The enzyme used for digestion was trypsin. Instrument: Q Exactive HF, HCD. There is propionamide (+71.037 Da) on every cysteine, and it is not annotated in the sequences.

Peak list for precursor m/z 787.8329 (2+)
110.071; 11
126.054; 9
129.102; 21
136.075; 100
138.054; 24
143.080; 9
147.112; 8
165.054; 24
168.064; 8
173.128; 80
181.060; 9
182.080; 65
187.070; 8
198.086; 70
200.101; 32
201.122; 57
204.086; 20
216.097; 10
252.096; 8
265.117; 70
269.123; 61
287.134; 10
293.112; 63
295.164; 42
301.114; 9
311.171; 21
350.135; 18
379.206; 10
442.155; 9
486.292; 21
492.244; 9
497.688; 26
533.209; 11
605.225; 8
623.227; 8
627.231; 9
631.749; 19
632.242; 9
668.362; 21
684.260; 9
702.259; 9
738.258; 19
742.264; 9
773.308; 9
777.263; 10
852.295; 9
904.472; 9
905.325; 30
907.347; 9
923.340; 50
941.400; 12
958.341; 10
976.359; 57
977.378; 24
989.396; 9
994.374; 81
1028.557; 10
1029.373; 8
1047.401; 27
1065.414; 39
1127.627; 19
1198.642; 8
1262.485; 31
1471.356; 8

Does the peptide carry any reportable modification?
No.

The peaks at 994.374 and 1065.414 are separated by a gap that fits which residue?
Here the gap is 71.040, a match for alanine (A) with its residue mass of 71.037.

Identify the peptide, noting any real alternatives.
YEGSGEDGGAAAQSLY
Probability correct: 99%
Other contenders: none in contention

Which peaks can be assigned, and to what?
136.075: Y immonium
143.080: internal-AA
173.128: internal-SL-CO
182.080: y1+
187.070: internal-EG
198.086: internal-QS-H2O
200.101: internal-AQ
201.122: internal-SL
216.097: internal-QS
265.117: a2+
269.123: internal-AQS-H2O
287.134: internal-AQS
293.112: b2+
295.164: y2+
301.114: internal-DGGA
350.135: b3+
492.244: y4-H2O+
605.225: b6-H2O+
623.227: b6+
738.258: b7+
777.263: b8-H2O+
852.295: b9+
905.325: b10-H2O+
923.340: b10+
976.359: b11-H2O+
994.374: b11+
1047.401: b12-H2O+
1065.414: b12+
1262.485: b14-H2O+

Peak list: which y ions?
y1 and y2.

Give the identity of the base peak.
mz=136.075; ion=Y immonium; description=the immonium ion of tyrosine